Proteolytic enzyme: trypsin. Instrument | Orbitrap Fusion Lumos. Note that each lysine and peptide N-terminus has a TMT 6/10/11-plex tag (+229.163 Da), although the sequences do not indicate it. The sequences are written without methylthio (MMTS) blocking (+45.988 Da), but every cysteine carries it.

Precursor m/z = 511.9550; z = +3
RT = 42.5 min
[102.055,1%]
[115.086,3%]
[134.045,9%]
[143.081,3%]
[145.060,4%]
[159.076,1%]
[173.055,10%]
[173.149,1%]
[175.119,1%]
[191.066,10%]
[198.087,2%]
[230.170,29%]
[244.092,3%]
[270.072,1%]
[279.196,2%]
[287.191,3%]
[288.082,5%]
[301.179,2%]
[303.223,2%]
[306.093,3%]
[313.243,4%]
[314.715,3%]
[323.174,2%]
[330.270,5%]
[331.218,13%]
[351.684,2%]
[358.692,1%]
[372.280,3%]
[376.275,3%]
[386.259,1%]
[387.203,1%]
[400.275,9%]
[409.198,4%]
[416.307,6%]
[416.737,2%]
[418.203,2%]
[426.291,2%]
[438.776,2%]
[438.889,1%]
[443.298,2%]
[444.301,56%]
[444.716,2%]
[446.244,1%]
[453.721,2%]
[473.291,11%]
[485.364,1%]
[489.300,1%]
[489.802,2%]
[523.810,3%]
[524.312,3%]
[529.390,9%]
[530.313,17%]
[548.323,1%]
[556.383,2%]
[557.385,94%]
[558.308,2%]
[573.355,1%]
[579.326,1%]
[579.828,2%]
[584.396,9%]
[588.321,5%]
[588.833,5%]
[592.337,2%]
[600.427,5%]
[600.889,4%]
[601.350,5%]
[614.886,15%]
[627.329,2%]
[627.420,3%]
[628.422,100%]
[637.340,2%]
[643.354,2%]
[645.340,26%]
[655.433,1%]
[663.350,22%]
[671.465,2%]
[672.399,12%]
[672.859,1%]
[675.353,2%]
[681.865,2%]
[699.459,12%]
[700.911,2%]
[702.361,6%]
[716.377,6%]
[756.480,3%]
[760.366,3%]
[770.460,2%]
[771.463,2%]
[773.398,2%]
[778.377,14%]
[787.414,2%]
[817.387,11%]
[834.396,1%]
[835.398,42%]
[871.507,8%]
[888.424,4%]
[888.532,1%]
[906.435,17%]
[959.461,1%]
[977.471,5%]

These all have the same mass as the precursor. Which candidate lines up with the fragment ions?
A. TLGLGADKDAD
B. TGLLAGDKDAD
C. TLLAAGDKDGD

C, TLLAAGDKDGD. The number of matched b and y ions is 4 for A, 3 for B and 20 for C.

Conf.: very strong, 99%
Ions assigned: internal AA-CO (115.086); y(1) (134.045); internal AA (143.081); y(2)-H2O (173.055); y(2) (191.066); whole tag (230.170); internal AGD (244.092); y(3)-H2O (288.082); a(1) (303.223); y(3) (306.093); y(4)-H2O^2+ (323.174); b(1) (331.218); y(6)-H2O^2+ (409.198); a(2) (416.307); y(6)^2+ (418.203); b(2)-H2O (426.291); b(2) (444.301); y(7)-H2O^2+ (444.716); y(7)^2+ (453.721); internal DK (473.291); a(3) (529.390); internal GDK (530.313); b(3) (557.385); internal DKD (588.321); a(4) (600.427); internal AGDK (601.350); b(8)^2+ (614.886); b(4) (628.422); y(4)-H2O (645.340); y(4) (663.350); a(5) (671.465); b(9)^2+ (672.399); b(5) (699.459); b(10)^2+ (700.911); b(6) (756.480); y(5)-H2O (760.366); y(5) (778.377); y(6)-H2O (817.387); y(6) (835.398); b(7) (871.507); y(7)-H2O (888.424); y(7) (906.435); y(8)-H2O (959.461); y(8) (977.471)